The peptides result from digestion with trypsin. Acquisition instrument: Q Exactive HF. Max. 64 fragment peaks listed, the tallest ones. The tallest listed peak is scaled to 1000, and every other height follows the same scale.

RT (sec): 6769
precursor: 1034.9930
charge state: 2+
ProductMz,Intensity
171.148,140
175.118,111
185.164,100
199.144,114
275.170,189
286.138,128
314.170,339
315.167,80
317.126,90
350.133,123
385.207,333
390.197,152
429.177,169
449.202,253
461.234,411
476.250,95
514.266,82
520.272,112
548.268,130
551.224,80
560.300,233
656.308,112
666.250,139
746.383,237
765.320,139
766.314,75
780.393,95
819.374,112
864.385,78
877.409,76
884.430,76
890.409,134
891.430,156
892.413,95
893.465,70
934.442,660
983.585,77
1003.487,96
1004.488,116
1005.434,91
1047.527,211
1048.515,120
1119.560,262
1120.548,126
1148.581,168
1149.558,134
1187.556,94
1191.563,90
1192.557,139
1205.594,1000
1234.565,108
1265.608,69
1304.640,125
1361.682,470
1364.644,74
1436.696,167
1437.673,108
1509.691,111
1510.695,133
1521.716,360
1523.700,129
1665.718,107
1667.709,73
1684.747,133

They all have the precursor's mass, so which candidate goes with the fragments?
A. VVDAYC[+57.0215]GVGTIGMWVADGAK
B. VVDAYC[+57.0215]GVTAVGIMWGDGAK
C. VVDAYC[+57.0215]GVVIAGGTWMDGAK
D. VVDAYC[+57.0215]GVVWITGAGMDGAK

Option A: VVDAYC[+57.0215]GVGTIGMWVADGAK. Ion types: b and y; matched: 20 for A, 15 for B, 11 for C and 12 for D.

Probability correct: 0.99
Interpreted peaks: 171.15: a2; 199.14: b2; 275.17: y3; 286.14: internal-VDA; 314.17: b3; 315.17: internal-GVGT; 317.13: internal-C[+57.0215]GV; 350.13: internal-DAY; 385.21: b4; 390.20: y4; 449.20: internal-VDAY; 461.23: y5; 520.27: a5; 548.27: b5; 560.30: y6; 746.38: y7; 765.32: b7; 864.39: b8; 877.41: y8; 934.44: y9; 1047.53: y10; 1148.58: y11; 1192.56: b12; 1205.59: y12; 1361.68: y14; 1509.69: b14; 1510.70: b14 iso1; 1521.72: y15